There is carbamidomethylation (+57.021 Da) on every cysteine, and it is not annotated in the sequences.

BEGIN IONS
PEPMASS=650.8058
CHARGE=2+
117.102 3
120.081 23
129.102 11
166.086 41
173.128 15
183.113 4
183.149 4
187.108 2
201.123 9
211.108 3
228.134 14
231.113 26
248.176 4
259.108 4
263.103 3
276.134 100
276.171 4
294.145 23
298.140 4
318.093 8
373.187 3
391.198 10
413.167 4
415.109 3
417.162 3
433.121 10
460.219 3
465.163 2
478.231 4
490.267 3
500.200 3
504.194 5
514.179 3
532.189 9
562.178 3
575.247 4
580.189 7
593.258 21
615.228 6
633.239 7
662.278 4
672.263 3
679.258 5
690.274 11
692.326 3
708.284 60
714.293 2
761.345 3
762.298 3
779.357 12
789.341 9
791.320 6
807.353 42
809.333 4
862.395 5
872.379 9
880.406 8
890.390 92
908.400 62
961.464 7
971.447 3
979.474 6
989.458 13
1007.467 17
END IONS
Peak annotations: 166.086 y1 +F, 294.145 y2 +Q, 276.171 b2 +KF, 391.198 b3 +D, 478.231 b4 +S, 593.258 b5 +D, 708.284 b6 +D, 807.353 b7 +V, 908.400 b8 +T, 1007.467 b9 +V, 276.134 y2-H2O, 373.187 b3-H2O, 460.219 b4-H2O, 575.247 b5-H2O, 690.274 b6-H2O, 789.341 b7-H2O, 890.390 b8-H2O, 989.458 b9-H2O, 248.176 a2, 779.357 a7, 880.406 a8, 979.474 a9, 173.128 internal VT-CO, 183.113 internal VT-H2O, 201.123 internal VT, 228.134 internal VQ, 263.103 internal FD, 318.093 internal DSD, 417.162 internal SDDV, 433.121 internal DSDD, 465.163 internal FDSD, 120.081 F immonium
Match: KFDSDDVTVQF
Reliability: 0.99
Other possibilities: none
Formula: C58H85N13O21
Mass error: -1.0 ppm
Explained intensity: 80%
From protein: Vitellogenin-6 (vit-6, P18948)
Species: Caenorhabditis elegans

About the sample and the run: Sample: Caenorhabditis elegans. Recorded for this sample: strain: syp-4::ha(ie29); gfp::cosa-1(meIs8); genotype: HA-tagged SYP-4, GFP-tagged COSA-1; material: meiotic nuclei from germline; time: young adult (48 hours after L1); medium: peptone-enriched nematode growth medium with E. coli OP50; treatment: bait: anti-HA antibody (SYP-4::HA); extract: anti-HA immunoprecipitation, in-gel digestion. Proteins were digested with chymotrypsin.